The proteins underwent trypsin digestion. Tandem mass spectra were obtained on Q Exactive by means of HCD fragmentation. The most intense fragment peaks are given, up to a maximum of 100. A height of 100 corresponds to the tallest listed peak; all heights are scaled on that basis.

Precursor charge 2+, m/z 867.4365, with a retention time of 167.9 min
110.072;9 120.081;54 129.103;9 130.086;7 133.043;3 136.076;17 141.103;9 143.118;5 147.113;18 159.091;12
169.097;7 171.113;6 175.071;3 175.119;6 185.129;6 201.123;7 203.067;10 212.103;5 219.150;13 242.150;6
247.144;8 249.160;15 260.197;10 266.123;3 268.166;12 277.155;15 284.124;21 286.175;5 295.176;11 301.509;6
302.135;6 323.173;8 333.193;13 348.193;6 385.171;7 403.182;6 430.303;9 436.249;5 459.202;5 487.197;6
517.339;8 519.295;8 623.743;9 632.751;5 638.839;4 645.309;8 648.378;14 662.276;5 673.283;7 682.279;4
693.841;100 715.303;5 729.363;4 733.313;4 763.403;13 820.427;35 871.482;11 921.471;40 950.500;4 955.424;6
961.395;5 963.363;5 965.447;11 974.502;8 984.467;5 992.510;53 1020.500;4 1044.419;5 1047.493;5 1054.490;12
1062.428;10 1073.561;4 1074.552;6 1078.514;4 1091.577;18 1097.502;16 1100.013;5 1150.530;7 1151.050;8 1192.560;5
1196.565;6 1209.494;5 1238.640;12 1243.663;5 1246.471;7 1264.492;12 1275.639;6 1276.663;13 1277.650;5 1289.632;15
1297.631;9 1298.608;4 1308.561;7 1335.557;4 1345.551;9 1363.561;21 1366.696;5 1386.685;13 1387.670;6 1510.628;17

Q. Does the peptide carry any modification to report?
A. The answer is no.

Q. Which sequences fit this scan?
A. {"IYAPPNISDMEAVWK": 0.90}

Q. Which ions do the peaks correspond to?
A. y(1)-H2O 129.103; y(1)-NH3 130.086; Imm-Y 136.076; y(1) 147.113; Imm-W 159.091; a(2) 249.160; b(2) 277.155; y(2) 333.193; b(3) 348.193; y(11)++ 645.309; y(12)++ 693.841; y(13)++ 729.363; y(8) 965.447; y(9) 1078.514; y(10) 1192.560; y(11) 1289.632; y(12) 1386.685